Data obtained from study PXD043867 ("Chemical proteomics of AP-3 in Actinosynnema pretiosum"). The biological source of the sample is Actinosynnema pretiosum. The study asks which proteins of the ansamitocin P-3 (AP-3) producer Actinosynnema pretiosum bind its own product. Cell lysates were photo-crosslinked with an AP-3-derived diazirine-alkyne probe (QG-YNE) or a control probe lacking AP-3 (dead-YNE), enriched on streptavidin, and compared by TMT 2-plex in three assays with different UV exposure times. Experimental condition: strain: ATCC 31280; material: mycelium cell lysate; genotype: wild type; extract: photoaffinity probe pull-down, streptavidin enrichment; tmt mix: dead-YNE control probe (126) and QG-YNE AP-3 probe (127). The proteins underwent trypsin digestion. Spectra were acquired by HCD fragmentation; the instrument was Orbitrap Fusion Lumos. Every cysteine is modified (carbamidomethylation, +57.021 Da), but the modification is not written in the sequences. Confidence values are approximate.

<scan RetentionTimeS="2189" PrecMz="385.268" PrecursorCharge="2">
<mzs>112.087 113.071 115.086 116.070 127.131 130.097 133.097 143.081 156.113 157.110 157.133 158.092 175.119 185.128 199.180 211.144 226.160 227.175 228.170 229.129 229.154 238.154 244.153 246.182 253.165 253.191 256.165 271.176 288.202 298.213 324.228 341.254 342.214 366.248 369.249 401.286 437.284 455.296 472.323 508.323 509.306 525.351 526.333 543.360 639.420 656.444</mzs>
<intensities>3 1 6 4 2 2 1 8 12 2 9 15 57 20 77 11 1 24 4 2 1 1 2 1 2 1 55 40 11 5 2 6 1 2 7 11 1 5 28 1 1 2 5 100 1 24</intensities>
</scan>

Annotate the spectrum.
imm(R-NH3) 112.09
internal-AA-CO 115.09
internal-AA 143.08
y1-H2O+ 157.11
internal-LA-CO 157.13
y1-NH3+ 158.09
y1+ 175.12
internal-LA 185.13
a2+ 199.18
b2+ 227.18
internal-LAA 256.17
y2-NH3+ 271.18
y2+ 288.20
b3+ 298.21
a4+ 341.25
b4+ 369.25
y3+ 401.29
y4-NH3+ 455.30
y4+ 472.32
y5-NH3+ 526.33
y5+ 543.36
y6-NH3+ 639.42
y6+ 656.44

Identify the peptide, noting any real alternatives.
* LLAALLR [near certain]

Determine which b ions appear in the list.
b2, b3 and b4.